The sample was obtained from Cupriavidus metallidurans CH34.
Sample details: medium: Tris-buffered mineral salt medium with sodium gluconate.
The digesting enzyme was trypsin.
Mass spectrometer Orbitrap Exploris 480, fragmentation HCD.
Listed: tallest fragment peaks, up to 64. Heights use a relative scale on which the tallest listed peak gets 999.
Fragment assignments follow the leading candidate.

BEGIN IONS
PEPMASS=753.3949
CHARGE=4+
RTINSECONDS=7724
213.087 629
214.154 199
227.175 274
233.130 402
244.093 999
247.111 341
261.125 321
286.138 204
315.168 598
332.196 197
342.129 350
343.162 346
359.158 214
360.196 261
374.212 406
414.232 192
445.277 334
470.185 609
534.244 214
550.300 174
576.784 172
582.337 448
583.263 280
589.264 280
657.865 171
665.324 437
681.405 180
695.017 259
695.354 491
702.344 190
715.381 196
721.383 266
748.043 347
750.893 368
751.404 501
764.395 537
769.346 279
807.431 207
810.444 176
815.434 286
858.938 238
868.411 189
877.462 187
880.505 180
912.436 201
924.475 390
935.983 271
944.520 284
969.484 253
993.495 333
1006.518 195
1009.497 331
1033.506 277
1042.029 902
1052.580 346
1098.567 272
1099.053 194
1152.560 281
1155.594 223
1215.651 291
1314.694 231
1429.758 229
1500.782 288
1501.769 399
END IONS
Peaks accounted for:
445.277 y4
582.337 y5 +H
681.405 y6 +V
810.444 y7 +E
924.475 y8 +N
1052.580 y9 +K
1215.651 y10 +Y
1314.694 y11 +V
657.865 y11(2+)
1429.758 y12 +D
715.381 y12(2+)
1500.782 y13 +A
750.893 y13(2+)
807.431 y14(2+) +I
935.983 y16(2+) +EQ
993.495 y17(2+) +D
1042.029 y18(2+) +P
695.017 y18(3+)
1098.567 y19(2+) +L
721.383 y25(4+)
244.093 b3 +GAD
343.162 b4 +V
589.264 b6 +VM[Oxidation]
702.344 b7 +I
815.434 b8 +L
1033.506 y18-NH3(2+)
315.168 a4
213.087 PD internal
227.175 IL internal
233.130 M[Oxidation]I-CO internal
247.111 VM[Oxidation] internal
261.125 M[Oxidation]I internal
286.138 ADV internal
342.129 PDE internal
360.196 VM[Oxidation]I internal
374.212 M[Oxidation]IL internal
470.185 PDEQ internal
695.354 y18(3+) isotope
Best match: GADVVM[Oxidation]ILLPDEQIADVYKNEVHANIK (confidence 0.99)
Modified residues: oxidation on M6
Elemental formula: C133H216N34O43S
Calculated monoisotopic mass: 3009.5481 Da
Explained intensity: 66%
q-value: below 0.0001
Protein match: Ketol-acid reductoisomerase (NADP(+)) (ilvC, Q1LPX7)
Residues: 72-98
Precursor neutral mass: 3009.550 Da
Another precursor seems to contribute: LGYFKEEGLDVEIVDFAGGAK (3+, m/z 753.05): y6 550.300, y7 665.324, y8 764.395, y10 1006.518, b10 1152.560